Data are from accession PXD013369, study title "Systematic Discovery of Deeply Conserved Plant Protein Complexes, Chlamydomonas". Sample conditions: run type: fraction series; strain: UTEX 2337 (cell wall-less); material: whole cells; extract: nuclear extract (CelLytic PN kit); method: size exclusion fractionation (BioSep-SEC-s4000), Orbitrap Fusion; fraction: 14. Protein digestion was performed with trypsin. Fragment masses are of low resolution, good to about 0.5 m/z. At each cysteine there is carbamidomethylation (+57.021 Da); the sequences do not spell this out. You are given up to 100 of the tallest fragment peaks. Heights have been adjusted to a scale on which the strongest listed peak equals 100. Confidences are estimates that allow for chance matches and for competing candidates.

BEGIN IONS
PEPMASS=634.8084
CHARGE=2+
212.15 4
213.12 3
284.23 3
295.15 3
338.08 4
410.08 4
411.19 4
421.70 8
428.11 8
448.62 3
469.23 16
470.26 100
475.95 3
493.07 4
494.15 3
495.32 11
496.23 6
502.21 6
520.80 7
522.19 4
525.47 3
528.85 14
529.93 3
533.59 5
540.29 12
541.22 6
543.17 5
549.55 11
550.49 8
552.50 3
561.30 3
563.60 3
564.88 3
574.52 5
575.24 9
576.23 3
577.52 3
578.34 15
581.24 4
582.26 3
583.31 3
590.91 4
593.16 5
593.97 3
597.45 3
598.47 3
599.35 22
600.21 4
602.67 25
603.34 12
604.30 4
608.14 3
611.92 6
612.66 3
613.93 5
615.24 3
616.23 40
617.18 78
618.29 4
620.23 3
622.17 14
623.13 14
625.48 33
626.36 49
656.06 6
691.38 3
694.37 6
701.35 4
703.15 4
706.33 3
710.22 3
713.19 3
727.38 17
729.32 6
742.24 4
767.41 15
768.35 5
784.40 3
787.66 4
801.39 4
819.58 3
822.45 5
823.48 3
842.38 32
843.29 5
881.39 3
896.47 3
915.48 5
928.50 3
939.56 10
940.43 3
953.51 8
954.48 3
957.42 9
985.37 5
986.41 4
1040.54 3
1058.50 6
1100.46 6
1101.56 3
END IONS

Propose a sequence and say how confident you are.
APFGEGAVAFM[+15.9949]R - almost certain

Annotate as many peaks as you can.
y(3) = 469.23, b(5) = 502.21, y(4) = 540.29, y(11)++ = 599.35, parent-H2O++ = 625.48, b(8) = 729.32, y(7) = 767.41, y(7) iso1 = 768.35, y(8) = 896.47, y(9) = 953.51, y(9) iso1 = 954.48, y(10) = 1100.46, y(10) iso1 = 1101.56

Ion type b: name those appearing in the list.
b5 and b8.

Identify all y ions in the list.
y3, y4, y7, y8, y9, y10 and y11.

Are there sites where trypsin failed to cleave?
No missed cleavages.

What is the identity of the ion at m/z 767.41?
The signal at m/z 767.41 is annotated y(7): the last 7 residues (GAVAFMR), charge 1+.